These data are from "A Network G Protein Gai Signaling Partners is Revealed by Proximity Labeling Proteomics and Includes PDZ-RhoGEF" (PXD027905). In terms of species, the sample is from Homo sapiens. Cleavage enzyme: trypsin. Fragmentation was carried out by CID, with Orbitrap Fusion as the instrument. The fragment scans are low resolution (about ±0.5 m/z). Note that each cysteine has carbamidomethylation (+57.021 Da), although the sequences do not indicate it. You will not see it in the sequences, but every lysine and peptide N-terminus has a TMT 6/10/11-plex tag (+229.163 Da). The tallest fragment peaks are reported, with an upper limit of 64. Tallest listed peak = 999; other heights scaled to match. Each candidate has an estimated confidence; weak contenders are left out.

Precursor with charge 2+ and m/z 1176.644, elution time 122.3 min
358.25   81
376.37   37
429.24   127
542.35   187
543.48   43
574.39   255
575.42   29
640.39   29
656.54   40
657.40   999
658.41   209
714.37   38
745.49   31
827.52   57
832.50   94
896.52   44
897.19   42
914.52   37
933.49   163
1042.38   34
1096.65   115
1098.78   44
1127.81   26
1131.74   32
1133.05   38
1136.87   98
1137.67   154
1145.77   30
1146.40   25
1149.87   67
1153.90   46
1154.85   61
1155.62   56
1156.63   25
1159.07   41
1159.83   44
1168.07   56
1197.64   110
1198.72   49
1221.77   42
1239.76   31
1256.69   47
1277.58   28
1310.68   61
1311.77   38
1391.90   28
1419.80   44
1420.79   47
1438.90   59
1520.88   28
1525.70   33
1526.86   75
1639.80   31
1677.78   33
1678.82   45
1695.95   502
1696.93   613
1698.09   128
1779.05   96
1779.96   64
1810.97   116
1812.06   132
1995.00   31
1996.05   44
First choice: QALN(+0.98)GLSQLTYTSGNPTK (0.99)
Modified residues: deamidation on N4
Monoisotopic mass: 2351.2738 Da
Share of listed intensity explained: 81%
Backbone bonds with an ion: 15 of 17
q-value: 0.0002
Protein: Uveal autoantigen with coiled-coil domains and ankyrin repeats (UACA, Q9BZF9)
Organism: Homo sapiens
Fragment assignments:
358.25   81 <b1>
376.37   37 <y1>
429.24   127 <b2>
542.35   187 <b3>
543.48   43 <b3 iso1>
574.39   255 <y3>
575.42   29 <y3 iso1>
640.39   29 <b4-17>
656.54   40 <unknown>
657.40   999 <b4>
658.41   209 <b4 iso1>
714.37   38 <b5>
745.49   31 <y5>
827.52   57 <b6>
832.50   94 <y6>
896.52   44 <b7-18>
897.19   42 <unknown>
914.52   37 <b7>
933.49   163 <y7>
1042.38   34 <unknown>
1096.65   115 <y8>
1098.78   44 <unknown>
1127.81   26 <unknown>
1131.74   32 <unknown>
1133.05   38 <unknown>
1136.87   98 <unknown>
1137.67   154 <b9-18>
1145.77   30 <unknown>
1146.40   25 <unknown>
1149.87   67 <unknown>
1153.90   46 <unknown>
1154.85   61 <unknown>
1155.62   56 <unknown>
1156.63   25 <unknown>
1159.07   41 <unknown>
1159.83   44 <unknown>
1168.07   56 <unknown>
1197.64   110 <y9>
1198.72   49 <y9 iso1>
1221.77   42 <unknown>
1239.76   31 <b10-17>
1256.69   47 <b10>
1277.58   28 <unknown>
1310.68   61 <y10>
1311.77   38 <y10 iso1>
1391.90   28 <unknown>
1419.80   44 <b11>
1420.79   47 <y11-18>
1438.90   59 <y11>
1520.88   28 <b12>
1525.70   33 <y12>
1526.86   75 <unknown>
1639.80   31 <unknown>
1677.78   33 <unknown>
1678.82   45 <y14-17>
1695.95   502 <y14>
1696.93   613 <y14 iso1>
1698.09   128 <unknown>
1779.05   96 <b15>
1779.96   64 <b15 iso1>
1810.97   116 <y15>
1812.06   132 <y15 iso1>
1995.00   31 <y17>
1996.05   44 <y17 iso1>